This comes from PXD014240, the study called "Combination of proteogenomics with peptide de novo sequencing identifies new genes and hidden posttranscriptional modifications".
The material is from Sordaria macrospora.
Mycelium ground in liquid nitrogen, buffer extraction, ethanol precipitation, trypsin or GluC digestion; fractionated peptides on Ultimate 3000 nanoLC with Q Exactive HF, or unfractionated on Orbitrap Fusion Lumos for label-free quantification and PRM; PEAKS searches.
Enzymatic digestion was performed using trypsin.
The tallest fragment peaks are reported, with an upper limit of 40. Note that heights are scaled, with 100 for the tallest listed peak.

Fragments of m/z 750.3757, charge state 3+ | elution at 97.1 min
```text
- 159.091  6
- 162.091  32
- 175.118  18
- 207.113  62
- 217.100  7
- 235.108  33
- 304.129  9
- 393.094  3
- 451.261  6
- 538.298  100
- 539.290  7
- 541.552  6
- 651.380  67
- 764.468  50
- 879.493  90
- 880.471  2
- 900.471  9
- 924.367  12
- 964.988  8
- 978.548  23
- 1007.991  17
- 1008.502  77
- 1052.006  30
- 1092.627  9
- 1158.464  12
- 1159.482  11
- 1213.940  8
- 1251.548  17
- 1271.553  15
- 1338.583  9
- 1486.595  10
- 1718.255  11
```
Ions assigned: 175.118 y1 +R, 451.261 y3 +LY, 538.298 y4 +S, 651.380 y5 +L, 764.468 y6 +L, 879.493 y7 +D, 978.548 y8 +V, 1007.991 y17 2+, 235.108 b2 +FS, 1158.464 b10, 1271.553 b11 +L, 217.100 b2-H2O, 304.129 b3-H2O, 207.113 a2
Peptide candidates:
- FSSEDSFRSDLVDLLSLYR, probability 0.99
PTMs: none
Chemical formula: C100H153N25O34
Monoisotopic mass: 2248.1012 Da
Mass error: +1.8 ppm
Explained intensity: 65%
Cleavages seen: 9 of 18
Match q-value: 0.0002
Source protein: homocitrate synthase (SMACR_00737, A0A8S8ZY16)
Location: 169-187
Species: Sordaria macrospora